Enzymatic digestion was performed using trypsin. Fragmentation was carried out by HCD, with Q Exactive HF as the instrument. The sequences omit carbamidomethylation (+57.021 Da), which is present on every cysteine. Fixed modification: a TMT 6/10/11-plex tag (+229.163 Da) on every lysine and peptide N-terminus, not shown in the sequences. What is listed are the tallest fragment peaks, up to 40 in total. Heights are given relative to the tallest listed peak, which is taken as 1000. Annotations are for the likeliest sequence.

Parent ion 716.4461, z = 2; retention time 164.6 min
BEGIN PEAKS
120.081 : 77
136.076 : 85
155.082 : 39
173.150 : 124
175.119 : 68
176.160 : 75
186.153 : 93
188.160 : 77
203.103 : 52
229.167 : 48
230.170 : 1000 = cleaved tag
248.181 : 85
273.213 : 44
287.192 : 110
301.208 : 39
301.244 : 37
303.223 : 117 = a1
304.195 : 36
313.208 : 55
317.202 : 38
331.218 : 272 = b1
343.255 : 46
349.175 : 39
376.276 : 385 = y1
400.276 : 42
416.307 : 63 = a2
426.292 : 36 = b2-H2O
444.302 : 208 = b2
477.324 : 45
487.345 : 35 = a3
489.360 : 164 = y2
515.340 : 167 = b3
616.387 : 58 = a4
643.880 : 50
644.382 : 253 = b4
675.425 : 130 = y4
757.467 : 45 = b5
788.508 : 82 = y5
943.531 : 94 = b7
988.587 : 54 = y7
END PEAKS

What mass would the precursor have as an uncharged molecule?
A neutral mass of 1430.878 Da follows from (m/z − 1.00728) × 2.

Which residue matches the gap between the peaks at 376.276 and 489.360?
Spacing 113.084 -> leucine or isoleucine (L/I), residue mass 113.084.

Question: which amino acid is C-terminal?
Lysine (K)

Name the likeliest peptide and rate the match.
TLAELGELK
Conf.: almost certain

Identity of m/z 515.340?
m/z 515.340 is assigned as b3, that is, the first 3 residues (TLA), charge 1+.

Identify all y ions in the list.
y1, y2, y4, y5 and y7.